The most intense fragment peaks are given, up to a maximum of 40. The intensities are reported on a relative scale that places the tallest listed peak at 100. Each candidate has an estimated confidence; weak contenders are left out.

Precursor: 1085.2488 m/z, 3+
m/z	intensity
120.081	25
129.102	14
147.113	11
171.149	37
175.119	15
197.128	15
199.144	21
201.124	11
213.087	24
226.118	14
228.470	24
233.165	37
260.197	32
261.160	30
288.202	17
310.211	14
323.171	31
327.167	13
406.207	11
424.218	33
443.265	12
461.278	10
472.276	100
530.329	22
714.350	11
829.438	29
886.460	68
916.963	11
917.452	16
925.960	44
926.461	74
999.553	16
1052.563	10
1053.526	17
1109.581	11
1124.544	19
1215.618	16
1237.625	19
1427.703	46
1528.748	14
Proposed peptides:
#1 VVTSEALCGVPVLVLANKQDVETCLSIPDIK (tentative, 60%)
#2 other (tentative, 40%)
Fragment assignments: y1-H2O = 129.102; y1 = 147.113; a2 = 171.149; b2 = 199.144; y2 = 260.197; PVL internal = 310.211; y4 = 472.276

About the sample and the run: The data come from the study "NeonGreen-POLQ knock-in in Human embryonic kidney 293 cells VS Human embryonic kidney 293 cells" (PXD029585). Organism of origin: Homo sapiens. Conditions of this sample: strain: HEK-293T; material: nuclear extract; extract: mNeonGreen-Trap immunoprecipitation. Cleaved with trypsin. Fragmentation: HCD; instrument: Orbitrap Exploris 480.